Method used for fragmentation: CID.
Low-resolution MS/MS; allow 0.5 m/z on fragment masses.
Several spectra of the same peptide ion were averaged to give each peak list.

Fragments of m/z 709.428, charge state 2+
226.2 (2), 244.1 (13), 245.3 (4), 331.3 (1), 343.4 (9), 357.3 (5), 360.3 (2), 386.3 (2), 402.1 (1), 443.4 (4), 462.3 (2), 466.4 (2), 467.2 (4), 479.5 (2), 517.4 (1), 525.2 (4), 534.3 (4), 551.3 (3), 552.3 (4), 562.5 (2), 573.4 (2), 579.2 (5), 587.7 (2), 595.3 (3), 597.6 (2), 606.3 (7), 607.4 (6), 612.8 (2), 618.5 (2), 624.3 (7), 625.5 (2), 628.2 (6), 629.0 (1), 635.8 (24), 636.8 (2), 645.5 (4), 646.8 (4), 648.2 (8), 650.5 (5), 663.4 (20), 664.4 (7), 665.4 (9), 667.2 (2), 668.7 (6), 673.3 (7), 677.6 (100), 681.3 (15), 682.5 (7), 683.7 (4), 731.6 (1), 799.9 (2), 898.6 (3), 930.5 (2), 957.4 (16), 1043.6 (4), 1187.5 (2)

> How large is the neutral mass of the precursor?
1416.841 Da, obtained as 2 × (m/z − 1.00728).

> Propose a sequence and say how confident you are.
- VLM[Oxidation]TYLKPVLPK: 0.99

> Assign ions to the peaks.
* 226.2 = y2-H2O
* 244.1 = y2
* 357.3 = y3
* 479.5 = y8(2+)
* 606.3 = b5-H2O
* 624.3 = b5
* 663.4 = y6-H2O
* 681.3 = y6
* 957.4 = y8
* 1043.6 = b9-H2O

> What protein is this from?
Methionine--tRNA ligase (metG, P00959), residues 487 to 498.

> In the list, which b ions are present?
b5.

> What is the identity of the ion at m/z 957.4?
Peak m/z 957.4 -> y8: the last 8 residues (YLKPVLPK), charge 1+.

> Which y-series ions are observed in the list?
y2, y3, y6 and y8.